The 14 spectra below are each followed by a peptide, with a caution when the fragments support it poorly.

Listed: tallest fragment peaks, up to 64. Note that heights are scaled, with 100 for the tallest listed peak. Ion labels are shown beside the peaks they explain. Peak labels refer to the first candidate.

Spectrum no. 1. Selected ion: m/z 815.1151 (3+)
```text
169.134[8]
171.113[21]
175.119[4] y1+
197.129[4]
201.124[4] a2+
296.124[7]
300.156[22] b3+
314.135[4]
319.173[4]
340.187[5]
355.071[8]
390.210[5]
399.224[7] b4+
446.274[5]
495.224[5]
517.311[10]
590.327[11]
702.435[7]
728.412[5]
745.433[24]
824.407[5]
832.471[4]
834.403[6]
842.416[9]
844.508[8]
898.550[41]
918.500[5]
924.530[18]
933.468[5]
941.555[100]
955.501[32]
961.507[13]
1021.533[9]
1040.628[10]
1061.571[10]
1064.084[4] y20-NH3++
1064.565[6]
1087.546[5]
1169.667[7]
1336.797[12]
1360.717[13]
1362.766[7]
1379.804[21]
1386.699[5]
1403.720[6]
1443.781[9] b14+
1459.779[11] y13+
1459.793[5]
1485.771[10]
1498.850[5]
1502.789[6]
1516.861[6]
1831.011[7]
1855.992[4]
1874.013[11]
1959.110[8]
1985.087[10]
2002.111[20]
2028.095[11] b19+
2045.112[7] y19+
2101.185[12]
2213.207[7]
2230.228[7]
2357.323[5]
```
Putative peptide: EVAVGKTLVSSAM[Carbamidomethyl]IDRVVDALGR - very low, 10% / EVAVGKTLVSSAMIDRVVD[Carbamidomethyl]ALGR - very low, 10% / EVAVGKTLVSSAMID[Carbamidomethyl]RVVDALGR - very low, 10% / EVAVGK[Carbamidomethyl]TLVSSAMIDRVVDALGR - very low, 5%

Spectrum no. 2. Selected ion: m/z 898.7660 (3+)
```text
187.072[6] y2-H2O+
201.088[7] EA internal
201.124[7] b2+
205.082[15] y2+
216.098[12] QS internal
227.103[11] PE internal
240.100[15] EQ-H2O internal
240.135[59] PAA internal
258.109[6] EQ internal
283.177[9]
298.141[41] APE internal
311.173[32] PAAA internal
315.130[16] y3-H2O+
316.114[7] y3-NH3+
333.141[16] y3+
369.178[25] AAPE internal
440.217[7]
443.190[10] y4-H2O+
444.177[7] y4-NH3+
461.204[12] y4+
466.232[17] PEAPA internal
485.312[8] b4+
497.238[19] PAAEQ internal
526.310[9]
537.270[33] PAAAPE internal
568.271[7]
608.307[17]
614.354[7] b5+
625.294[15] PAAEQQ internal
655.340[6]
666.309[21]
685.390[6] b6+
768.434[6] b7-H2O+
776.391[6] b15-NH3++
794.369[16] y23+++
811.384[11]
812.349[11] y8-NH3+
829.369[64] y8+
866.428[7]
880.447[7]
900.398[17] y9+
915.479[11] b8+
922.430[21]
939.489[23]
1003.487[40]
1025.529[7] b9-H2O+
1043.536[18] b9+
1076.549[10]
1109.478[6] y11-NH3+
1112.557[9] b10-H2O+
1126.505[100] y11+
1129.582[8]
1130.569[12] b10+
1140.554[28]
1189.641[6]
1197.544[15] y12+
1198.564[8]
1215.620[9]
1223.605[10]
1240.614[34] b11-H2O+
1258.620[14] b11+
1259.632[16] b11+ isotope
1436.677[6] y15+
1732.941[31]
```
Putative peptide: LSIK[Carbamyl]EATEQSQPAAAPEAPAAEQQGE - high, 90%

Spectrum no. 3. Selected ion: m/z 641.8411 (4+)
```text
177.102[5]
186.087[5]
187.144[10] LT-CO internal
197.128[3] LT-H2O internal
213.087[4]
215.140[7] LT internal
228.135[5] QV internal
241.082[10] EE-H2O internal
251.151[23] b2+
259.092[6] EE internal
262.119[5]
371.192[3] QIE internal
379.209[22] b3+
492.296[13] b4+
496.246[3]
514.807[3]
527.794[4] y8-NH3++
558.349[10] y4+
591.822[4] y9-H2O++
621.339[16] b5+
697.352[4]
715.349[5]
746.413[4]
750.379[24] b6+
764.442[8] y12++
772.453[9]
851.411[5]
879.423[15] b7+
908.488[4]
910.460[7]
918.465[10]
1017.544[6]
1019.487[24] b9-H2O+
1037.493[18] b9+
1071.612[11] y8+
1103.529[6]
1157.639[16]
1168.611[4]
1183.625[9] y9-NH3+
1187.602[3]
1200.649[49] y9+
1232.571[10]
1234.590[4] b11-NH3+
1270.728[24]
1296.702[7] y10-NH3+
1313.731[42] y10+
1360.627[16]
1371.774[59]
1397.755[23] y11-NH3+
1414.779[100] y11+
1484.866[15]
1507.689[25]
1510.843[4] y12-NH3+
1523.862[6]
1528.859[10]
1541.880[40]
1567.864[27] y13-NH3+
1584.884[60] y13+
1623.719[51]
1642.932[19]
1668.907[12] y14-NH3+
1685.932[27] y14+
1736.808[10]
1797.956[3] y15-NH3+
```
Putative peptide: LHQIEEETGLTIEQVK[Carbamyl]DINRR - moderate, 75%

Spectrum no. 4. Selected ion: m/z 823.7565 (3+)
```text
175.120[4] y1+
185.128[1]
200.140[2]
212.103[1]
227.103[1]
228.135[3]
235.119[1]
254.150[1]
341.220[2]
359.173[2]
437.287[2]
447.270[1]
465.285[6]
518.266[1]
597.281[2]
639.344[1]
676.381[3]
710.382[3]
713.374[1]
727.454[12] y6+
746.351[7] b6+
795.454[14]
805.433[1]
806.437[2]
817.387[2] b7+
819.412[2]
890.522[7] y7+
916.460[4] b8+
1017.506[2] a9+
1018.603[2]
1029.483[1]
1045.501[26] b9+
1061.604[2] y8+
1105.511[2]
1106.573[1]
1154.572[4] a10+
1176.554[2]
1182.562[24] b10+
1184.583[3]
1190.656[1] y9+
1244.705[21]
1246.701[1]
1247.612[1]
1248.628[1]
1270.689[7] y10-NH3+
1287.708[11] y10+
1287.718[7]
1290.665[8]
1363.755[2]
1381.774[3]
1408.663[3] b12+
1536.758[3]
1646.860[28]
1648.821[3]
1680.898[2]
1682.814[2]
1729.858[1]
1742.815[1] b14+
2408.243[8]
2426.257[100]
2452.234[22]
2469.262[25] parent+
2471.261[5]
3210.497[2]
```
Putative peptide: RETLMDAVEHPEK[Carbamyl]YPQLTIR - high, 90%

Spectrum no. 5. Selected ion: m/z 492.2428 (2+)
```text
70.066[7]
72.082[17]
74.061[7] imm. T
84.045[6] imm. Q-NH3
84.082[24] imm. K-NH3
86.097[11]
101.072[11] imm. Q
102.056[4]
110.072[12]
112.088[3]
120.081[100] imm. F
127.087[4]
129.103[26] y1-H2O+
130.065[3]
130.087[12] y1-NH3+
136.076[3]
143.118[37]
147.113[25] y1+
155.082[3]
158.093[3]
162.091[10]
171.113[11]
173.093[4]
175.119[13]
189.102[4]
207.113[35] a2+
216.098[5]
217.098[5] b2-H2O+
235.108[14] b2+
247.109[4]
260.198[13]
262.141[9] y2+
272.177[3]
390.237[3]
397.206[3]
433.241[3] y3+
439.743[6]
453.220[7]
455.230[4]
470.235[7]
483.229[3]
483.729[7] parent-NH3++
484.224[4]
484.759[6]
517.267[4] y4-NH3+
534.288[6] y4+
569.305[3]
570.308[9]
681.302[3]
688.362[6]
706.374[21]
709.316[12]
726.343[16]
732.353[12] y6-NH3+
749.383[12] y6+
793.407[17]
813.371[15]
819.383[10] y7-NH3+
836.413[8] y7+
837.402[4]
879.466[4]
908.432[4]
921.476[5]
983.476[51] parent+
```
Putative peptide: FSSQTK[Carbamyl]DK - high, 90%

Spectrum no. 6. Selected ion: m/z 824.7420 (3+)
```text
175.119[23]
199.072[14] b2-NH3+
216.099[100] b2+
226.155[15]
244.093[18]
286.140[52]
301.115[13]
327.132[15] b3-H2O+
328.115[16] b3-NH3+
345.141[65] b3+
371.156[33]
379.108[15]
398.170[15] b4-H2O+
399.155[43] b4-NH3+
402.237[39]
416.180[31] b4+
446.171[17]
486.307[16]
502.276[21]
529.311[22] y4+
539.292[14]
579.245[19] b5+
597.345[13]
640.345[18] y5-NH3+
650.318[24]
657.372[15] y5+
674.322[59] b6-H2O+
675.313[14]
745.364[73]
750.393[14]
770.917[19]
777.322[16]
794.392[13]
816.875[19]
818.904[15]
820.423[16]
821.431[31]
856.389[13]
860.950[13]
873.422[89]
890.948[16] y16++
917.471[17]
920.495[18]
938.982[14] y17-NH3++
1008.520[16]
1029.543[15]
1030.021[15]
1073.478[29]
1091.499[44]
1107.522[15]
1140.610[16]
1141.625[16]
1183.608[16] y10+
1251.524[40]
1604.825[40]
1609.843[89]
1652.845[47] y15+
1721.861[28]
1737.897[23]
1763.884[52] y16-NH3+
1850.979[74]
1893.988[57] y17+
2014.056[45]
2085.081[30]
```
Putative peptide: TNEAYLQGQLGNPKGEDQPNK[Carbamyl]K - low, 40%

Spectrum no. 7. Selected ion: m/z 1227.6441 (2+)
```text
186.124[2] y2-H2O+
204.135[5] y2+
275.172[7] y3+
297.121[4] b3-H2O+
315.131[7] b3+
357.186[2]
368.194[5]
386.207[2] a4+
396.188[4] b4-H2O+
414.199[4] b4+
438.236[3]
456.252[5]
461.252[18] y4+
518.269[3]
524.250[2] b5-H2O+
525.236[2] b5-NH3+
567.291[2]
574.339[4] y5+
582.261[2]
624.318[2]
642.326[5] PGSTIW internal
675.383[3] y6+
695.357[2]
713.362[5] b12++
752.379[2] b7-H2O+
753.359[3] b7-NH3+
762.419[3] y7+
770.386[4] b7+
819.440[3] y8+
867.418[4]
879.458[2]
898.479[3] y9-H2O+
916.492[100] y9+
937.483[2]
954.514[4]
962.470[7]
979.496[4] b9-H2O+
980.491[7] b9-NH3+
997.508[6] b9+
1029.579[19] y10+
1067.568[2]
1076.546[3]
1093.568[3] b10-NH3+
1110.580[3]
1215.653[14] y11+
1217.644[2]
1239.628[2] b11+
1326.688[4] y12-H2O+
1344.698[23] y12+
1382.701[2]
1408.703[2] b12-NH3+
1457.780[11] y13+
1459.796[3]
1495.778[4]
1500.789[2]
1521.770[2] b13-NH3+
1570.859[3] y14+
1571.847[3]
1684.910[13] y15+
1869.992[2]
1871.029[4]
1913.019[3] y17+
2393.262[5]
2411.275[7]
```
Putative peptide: EANVQGK[Carbamyl]NLIEWLPGSTIWAGK - high, 90%

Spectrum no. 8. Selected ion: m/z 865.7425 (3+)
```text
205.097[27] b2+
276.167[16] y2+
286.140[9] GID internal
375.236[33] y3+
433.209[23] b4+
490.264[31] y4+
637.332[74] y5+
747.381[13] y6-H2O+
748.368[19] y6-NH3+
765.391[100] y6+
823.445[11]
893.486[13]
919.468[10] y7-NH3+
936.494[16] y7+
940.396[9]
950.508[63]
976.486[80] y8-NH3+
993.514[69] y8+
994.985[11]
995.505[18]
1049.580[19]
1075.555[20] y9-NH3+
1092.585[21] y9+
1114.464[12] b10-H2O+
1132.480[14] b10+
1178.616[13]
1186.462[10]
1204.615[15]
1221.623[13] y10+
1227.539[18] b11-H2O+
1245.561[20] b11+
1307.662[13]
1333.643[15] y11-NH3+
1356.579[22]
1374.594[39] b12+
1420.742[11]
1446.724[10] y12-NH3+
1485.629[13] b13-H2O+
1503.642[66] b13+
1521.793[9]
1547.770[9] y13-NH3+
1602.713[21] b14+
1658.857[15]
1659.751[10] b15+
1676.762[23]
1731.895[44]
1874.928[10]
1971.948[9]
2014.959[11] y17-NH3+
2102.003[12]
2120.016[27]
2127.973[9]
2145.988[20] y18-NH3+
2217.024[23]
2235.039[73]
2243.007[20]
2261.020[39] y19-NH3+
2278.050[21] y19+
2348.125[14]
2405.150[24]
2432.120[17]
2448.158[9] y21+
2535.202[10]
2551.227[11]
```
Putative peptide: FGIDMNTDHTLEEVGK[Carbamyl]QFDVTR - high, 90%

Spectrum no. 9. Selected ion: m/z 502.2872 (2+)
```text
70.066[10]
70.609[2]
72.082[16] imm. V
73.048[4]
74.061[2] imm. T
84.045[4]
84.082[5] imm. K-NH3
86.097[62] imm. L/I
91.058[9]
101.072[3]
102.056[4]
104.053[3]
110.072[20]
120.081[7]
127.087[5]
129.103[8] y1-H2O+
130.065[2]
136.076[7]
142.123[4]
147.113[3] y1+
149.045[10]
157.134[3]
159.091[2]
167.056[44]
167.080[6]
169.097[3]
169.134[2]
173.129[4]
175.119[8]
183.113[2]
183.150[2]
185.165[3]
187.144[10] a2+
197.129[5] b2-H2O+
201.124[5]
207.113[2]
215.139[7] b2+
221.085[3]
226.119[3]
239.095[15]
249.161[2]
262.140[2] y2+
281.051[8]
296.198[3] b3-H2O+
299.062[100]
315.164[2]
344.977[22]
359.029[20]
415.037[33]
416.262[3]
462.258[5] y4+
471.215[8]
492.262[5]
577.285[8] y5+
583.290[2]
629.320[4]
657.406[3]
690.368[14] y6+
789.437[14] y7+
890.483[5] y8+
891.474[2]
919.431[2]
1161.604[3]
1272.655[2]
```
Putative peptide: LTVLDSLS[Formyl]K - moderate, 70%

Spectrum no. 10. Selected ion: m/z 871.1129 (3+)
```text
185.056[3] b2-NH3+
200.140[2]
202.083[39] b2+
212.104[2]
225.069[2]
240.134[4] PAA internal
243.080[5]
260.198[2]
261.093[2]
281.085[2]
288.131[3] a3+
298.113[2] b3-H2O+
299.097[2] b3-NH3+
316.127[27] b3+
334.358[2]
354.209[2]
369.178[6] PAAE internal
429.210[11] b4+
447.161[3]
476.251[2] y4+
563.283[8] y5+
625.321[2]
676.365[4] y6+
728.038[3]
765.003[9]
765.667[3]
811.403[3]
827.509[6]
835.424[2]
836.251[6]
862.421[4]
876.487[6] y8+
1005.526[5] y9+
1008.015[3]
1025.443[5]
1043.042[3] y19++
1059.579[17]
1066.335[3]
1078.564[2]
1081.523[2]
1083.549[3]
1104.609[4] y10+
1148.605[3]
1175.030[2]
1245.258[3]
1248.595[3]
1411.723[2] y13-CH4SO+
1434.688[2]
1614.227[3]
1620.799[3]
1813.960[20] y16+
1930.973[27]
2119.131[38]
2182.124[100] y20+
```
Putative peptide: NSNLPAAEPLKM[Oxidation]SHVESLLSSNQK at M+1 - high, 90%

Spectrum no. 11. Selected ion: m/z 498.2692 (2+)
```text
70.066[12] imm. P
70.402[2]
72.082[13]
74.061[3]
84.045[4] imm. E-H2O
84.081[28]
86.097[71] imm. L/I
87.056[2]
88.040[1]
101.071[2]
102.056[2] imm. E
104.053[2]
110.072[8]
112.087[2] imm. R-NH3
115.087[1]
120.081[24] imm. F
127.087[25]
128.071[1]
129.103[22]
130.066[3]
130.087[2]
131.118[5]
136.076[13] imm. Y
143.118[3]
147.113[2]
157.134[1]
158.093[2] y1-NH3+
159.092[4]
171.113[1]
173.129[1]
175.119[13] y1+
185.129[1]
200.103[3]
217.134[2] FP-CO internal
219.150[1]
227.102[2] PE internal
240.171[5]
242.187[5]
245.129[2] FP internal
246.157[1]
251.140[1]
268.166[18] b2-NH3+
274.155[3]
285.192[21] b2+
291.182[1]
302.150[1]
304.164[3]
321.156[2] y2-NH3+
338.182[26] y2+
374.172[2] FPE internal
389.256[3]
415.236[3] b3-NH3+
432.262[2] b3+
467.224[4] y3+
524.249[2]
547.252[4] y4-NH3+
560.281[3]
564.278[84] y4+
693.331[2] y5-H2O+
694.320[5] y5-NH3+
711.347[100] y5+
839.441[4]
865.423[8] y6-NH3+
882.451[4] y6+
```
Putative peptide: LK[Carbamyl]FPEYR - high, 85%

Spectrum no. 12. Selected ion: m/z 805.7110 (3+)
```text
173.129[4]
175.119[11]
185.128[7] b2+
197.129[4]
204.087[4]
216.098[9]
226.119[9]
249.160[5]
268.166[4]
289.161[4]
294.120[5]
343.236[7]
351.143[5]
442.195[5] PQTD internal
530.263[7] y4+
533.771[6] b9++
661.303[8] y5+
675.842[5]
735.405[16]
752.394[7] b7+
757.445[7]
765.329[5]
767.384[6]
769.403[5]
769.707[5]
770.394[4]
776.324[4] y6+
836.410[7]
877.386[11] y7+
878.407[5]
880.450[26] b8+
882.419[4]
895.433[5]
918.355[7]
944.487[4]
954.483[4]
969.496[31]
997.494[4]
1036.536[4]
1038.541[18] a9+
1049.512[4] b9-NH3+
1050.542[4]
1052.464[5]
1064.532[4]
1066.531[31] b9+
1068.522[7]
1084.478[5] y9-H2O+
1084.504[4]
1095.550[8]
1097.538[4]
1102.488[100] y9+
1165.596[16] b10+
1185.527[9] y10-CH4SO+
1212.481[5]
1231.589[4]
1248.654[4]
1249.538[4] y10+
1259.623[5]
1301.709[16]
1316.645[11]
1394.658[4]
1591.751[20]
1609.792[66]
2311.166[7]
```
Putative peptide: LASLTHEQWVM[Oxidation]PQTDMGYYK at M+1 - very high, 99%

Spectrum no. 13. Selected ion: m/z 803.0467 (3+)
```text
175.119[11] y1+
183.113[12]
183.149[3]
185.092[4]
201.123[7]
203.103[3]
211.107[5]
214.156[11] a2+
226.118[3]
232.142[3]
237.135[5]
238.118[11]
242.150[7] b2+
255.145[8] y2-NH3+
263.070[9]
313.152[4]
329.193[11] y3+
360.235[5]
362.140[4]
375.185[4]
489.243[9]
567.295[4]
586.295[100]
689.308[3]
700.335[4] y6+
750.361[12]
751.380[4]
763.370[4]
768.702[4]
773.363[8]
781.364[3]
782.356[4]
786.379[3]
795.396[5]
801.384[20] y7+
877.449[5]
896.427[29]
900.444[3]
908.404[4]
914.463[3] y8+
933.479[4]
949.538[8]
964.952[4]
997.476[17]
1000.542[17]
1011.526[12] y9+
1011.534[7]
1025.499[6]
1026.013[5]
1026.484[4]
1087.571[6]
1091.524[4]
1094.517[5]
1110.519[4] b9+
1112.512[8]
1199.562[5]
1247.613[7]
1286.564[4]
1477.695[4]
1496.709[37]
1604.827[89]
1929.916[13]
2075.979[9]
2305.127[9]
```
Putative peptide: LQPDHQVEYDGNPLTQQN[Deamidated]GPR - high, 85%

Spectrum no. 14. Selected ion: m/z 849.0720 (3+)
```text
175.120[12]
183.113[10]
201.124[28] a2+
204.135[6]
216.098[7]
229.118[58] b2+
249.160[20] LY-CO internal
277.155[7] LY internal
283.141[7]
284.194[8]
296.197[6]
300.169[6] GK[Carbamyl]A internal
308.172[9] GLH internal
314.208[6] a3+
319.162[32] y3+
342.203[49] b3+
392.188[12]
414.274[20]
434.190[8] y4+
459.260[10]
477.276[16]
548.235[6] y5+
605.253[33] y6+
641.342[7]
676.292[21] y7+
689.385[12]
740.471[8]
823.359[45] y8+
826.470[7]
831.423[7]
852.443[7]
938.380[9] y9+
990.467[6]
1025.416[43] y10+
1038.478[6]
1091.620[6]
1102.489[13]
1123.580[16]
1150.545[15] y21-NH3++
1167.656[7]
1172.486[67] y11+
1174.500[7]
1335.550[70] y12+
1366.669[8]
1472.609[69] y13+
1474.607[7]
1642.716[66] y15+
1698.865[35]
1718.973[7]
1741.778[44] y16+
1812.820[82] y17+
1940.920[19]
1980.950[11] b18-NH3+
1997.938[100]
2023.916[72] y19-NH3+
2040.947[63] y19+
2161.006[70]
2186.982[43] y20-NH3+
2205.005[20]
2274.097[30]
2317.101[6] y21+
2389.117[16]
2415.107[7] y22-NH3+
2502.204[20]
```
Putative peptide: LDLYGK[Carbamyl]AVGLHYFSDFAGNDGDK - high, 90%

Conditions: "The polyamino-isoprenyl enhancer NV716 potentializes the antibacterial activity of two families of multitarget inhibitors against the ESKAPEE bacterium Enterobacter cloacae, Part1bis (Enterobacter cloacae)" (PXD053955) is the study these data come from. organism=Enterobacter cloacae. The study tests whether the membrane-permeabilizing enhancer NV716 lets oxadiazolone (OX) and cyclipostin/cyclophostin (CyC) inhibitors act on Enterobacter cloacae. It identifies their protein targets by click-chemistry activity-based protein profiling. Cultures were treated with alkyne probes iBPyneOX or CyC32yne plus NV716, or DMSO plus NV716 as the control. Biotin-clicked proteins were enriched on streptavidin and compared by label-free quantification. The protease here was trypsin. Mass spectrometer used: Q Exactive Plus. Note that fragments of known charge are reported as if singly charged.